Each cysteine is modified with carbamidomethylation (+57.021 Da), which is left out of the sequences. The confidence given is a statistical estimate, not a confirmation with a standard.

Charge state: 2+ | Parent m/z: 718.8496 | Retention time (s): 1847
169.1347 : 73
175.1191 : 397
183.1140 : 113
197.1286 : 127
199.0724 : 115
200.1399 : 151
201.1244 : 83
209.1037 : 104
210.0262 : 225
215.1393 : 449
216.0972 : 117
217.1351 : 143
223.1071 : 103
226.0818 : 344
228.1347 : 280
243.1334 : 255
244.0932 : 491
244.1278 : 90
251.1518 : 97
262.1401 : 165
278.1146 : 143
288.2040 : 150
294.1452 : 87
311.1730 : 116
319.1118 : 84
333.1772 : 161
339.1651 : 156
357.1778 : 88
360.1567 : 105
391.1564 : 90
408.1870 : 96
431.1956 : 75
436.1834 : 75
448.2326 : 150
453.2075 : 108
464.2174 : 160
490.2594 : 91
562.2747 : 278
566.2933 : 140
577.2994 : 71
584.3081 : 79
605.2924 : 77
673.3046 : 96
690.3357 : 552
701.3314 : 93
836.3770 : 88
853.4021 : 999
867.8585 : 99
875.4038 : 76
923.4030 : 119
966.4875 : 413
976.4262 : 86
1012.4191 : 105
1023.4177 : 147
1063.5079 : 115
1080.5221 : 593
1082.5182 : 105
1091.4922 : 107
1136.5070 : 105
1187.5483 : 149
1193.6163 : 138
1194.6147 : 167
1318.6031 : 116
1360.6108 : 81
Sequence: ENLNLYQNCIR
Posterior probability: 0.99
PTMs: only the fixed ones
Elemental formula: C60H97N19O20S
Monoisotopic mass: 1435.6878 Da
Backbone bonds with an ion: 9 of 10
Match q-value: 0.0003
Protein: DISP complex protein LRCH3 (LRCH3, Q96II8)
Species: Homo sapiens
Measured neutral mass: 1435.685 Da
Specificity: one end was not made by the enzyme
Peak identities:
ion	m/z
y6	853.4021
y8	1080.5221
y5	690.3357
b2	244.0932
y7	966.4875
y1	175.1191
b2-H2O	226.0818
int. NL	228.1347
y4	562.2747
y9 isotope	1194.6147
b3-H2O	339.1651
int. NL-CO	200.1399
y2	288.2040
y3	448.2326
b5-H2O	566.2933
y9	1193.6163
a2	216.0972
y8-NH3	1063.5079
b4-H2O	453.2075
y5-NH3	673.3046
b3	357.1778
y6-NH3	836.3770
b5	584.3081

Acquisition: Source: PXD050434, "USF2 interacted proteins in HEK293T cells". The sample is from Homo sapiens. Proteolysis: trypsin. The measurements used Orbitrap Exploris 240 as the mass spectrometer and HCD for fragmentation.